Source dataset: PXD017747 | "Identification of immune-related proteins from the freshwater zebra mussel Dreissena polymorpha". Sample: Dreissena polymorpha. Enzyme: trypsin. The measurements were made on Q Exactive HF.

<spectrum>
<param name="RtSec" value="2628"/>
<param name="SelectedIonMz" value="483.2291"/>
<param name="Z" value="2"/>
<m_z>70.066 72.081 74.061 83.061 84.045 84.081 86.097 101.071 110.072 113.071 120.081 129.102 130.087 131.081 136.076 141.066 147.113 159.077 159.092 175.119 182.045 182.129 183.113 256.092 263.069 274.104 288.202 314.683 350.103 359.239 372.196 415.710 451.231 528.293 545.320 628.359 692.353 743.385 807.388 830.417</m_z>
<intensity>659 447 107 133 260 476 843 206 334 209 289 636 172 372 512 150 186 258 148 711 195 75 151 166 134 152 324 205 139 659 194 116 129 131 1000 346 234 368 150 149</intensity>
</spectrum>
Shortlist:
1. ASDM[Oxidation]WALR: 99%
Modifications: oxidation on M4
Matched intensity: 54%
Bond coverage: 6 of 7
Source protein: Fascin (DPMN_023724, A0A9D4LMM8)
Location: 301-308
Organism: Dreissena polymorpha
Measured neutral mass: 964.444 Da
Assigned peaks: 86.097 is immonium L/I, 131.081 is a(2), 141.066 is b(2)-H2O, 159.077 is b(2), 159.092 is immonium W, 175.119 is y(1), 256.092 is b(3)-H2O, 263.069 is int. DM[Oxidation], 274.104 is b(3), 288.202 is y(2), 350.103 is int. SDM[Oxidation], 359.239 is y(3), 451.231 is precursor-CH4SO++, 528.293 is y(4)-NH3, 545.320 is y(4), 628.359 is y(5)-CH4SO, 692.353 is y(5), 743.385 is y(6)-CH4SO, 807.388 is y(6), 830.417 is y(7)-CH4SO